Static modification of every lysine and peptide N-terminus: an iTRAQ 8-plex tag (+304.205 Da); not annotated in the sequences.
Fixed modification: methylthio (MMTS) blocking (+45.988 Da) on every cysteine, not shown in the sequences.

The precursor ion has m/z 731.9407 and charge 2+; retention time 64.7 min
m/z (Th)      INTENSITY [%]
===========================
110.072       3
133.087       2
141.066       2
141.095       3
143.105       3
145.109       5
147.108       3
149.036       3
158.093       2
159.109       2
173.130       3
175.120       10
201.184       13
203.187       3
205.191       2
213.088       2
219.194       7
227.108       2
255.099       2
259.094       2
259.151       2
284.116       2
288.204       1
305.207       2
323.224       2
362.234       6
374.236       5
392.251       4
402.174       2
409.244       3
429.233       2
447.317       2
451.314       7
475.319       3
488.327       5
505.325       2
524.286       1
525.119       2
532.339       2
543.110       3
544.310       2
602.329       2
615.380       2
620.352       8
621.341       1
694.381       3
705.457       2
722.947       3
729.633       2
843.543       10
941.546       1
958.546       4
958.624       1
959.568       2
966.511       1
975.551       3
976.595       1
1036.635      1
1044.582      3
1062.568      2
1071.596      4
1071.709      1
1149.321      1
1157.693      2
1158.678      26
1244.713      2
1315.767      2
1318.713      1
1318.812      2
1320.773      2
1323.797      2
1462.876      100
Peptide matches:
1. SLDLIESLLR (prob. 99%)
Mods: only the fixed ones | Elemental formula: C58[13C]7H115N16[15N]O20 | Cleavages seen: 6 of 9 | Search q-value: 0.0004 | Taxon: Homo sapiens | Observed mass: 1461.867 Da | Residues whose order the peaks leave open: L4-E6, S7-L8
Explained peaks:
  158.093 y1-NH3
  175.120 y1
  288.204 y2
  392.251 b1
  488.327 y4
  505.325 b2
  620.352 b3
  722.947 parent-H2O(2+)
  843.543 y7
  941.546 y8-NH3
  958.546 y8
  975.551 b6
  1044.582 b7-H2O
  1157.693 b8-H2O
  1462.876 parent

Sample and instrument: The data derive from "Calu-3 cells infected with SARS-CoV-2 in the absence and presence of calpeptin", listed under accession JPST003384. Material from Homo sapiens was analysed. Experimental condition: strain: Calu-3; material: cells. Digestion: trypsin. Source instrument: TripleTOF 5600.